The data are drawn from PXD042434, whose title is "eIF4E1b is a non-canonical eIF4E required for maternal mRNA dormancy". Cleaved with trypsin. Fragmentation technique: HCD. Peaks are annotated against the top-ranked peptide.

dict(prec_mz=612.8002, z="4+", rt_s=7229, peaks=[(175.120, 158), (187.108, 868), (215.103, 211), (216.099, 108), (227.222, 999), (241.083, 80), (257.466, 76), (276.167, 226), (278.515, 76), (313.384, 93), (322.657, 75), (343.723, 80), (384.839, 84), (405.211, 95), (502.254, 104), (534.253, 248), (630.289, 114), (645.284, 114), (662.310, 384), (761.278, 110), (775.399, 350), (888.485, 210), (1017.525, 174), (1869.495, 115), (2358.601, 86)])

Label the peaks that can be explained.
| m/z | ion |
|---|---|
| 175.12 | y1 |
| 276.17 | y2 |
| 405.21 | y3 |
| 534.25 | y4 |
| 662.31 | y5 |
| 775.40 | y6 |
| 888.49 | y7 |
| 1017.53 | y8 |
| 215.10 | b2 |
| 502.25 | b5 |
| 645.28 | y5-17 |
| 322.66 | y5-18^2+ |
| 187.11 | a2 |
| 216.10 | int(SQ) |

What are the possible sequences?
DVSSLESQLQDTQELLQEETR - 99%

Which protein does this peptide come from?
Myosin-10 isoform X1 (myh10, A0A8M3BA62), residues 1350 to 1370.